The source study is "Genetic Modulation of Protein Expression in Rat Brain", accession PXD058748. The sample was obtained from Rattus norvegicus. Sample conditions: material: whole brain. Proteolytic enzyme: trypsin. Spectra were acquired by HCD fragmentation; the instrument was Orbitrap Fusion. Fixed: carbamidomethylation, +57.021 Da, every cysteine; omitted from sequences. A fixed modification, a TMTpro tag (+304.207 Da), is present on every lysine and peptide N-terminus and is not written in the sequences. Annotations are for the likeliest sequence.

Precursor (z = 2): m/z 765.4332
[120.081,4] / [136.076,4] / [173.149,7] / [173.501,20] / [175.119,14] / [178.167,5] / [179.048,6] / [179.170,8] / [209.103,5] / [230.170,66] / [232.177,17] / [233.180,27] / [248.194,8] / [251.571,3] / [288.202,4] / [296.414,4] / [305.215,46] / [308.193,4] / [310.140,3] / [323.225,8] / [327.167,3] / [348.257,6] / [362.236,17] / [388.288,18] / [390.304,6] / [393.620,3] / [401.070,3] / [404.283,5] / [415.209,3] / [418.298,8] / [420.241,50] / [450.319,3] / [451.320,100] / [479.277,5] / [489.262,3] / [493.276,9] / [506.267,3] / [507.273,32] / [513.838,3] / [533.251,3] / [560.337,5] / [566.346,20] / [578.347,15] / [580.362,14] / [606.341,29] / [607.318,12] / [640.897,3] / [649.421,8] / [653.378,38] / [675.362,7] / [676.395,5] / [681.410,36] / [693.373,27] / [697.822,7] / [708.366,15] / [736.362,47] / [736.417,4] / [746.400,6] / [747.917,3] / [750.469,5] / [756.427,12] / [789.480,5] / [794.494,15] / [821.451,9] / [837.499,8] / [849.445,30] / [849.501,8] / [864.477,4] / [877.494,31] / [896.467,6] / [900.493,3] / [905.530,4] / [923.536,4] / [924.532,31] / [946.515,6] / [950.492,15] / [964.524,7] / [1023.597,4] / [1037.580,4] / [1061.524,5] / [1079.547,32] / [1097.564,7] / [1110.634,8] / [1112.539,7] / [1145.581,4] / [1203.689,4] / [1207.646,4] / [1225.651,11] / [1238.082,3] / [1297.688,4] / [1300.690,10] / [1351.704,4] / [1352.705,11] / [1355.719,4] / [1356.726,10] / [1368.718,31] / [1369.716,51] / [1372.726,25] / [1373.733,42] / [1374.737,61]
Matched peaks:
* 305.215 = whole tag
* 420.241 = b1
* 451.320 = y1
* 479.277 = a2
* 489.262 = b2-H2O
* 507.273 = b2
* 566.346 = y2
* 578.347 = a3
* 606.341 = b3
* 653.378 = y3
* 675.362 = b4-H2O
* 693.373 = b4
* 746.400 = b5-H2O
* 756.427 = precursor-H2O(2+)
* 837.499 = y5
* 849.501 = a6
* 877.494 = b6
* 924.532 = y6
* 946.515 = b7-H2O
* 964.524 = b7
* 1023.597 = y7
* 1079.547 = b8
* 1110.634 = y8
Proposed peptide: DSVSALSDK
Estimated probability: 99%
Chemical formula: C53[13C]14H114N12[15N]4O23
Calculated monoisotopic mass: 1528.8594 Da
Explained intensity: 38%
Order not fixed by the main ion series: A5-L6